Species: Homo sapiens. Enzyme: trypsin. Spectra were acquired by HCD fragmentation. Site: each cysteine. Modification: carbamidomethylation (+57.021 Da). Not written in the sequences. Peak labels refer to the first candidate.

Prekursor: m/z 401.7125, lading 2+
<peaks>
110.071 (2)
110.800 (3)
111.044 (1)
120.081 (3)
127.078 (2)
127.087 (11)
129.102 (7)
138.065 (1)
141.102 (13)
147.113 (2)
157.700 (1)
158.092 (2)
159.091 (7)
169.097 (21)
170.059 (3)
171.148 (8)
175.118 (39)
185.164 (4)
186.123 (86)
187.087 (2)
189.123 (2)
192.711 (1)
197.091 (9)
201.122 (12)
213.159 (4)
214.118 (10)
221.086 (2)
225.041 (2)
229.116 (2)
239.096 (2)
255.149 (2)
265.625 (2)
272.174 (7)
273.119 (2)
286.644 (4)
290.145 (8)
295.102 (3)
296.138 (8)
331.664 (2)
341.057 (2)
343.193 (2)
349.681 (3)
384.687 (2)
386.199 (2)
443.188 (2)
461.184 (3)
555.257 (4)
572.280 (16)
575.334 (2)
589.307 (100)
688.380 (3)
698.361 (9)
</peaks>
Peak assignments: y1 = 175.118, y2 = 290.145, y4 = 589.307, y5 = 688.380, b2 = 214.118, y1-17 = 158.092, y2-17 = 273.119, y3-17 = 386.199, y4-17 = 572.280, y4-17^2+ = 286.644, b2-17 = 197.091, a2 = 186.123, internal LD-28 = 201.122, internal LD = 229.116, imm(W) = 159.091
Leading candidate: NVWLDR
P(correct): 85%
Mods: none; Calculated mass: 801.4133 Da; Share of listed intensity explained: 67%; Bond coverage: 4 of 5; Protein match: Polycystin-2 (PKD2, Q13563); Residues: 412-417; Protein's organism: Homo sapiens; Observed mass: 801.410 Da; Residues the ladder does not order: W3-L4